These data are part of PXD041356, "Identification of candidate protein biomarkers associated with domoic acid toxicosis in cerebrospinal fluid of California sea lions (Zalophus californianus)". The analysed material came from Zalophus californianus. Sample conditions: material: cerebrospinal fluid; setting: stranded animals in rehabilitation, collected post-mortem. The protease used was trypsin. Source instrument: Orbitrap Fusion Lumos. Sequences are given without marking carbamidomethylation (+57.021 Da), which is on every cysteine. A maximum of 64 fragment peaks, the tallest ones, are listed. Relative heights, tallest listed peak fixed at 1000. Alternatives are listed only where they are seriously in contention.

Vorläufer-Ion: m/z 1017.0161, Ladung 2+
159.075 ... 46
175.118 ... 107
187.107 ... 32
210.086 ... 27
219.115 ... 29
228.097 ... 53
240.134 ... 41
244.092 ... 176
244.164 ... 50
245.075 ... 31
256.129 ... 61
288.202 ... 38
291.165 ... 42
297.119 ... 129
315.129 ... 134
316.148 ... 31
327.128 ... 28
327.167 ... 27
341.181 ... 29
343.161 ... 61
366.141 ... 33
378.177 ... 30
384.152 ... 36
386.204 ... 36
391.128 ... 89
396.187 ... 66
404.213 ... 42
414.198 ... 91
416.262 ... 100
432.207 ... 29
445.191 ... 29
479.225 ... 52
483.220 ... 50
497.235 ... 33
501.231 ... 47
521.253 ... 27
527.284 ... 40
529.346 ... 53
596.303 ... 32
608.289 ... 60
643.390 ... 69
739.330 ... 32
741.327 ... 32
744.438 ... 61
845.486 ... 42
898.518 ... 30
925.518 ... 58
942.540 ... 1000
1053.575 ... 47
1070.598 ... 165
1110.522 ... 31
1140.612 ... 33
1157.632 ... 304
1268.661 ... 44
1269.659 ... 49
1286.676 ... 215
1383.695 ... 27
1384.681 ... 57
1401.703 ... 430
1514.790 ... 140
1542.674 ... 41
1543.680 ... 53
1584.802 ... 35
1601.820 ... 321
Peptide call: ASSSVSIDESQPTTNIQIR (99%)
Modifications: none
Calculated mass: 2032.0073 Da
Bond coverage: 15 of 18
Protein match: NSFL1 cofactor p47 (NSFL1C, A0A6J2F978)
Observed mass: 2032.018 Da
Order not fixed by the main ion series: A1-S2, S3-V5
Ion assignments:
159.075	b2
175.118	y1
187.107	SV internal
228.097	b3-H2O
245.075	DE internal
288.202	y2
315.129	b4-H2O
327.167	QPT internal
404.213	a5
414.198	b5-H2O
416.262	y3
432.207	b5
445.191	SIDE internal
501.231	b6-H2O
527.284	y9-NH3++
529.346	y4
643.390	y5
744.438	y6
845.486	y7
925.518	y8-NH3
942.540	y8
1053.575	y9-NH3
1070.598	y9
1140.612	y10-NH3
1157.632	y10
1268.661	y11-H2O
1269.659	y11-NH3
1286.676	y11
1383.695	y12-H2O
1384.681	y12-NH3
1401.703	y12
1514.790	y13
1584.802	y14-NH3
1601.820	y14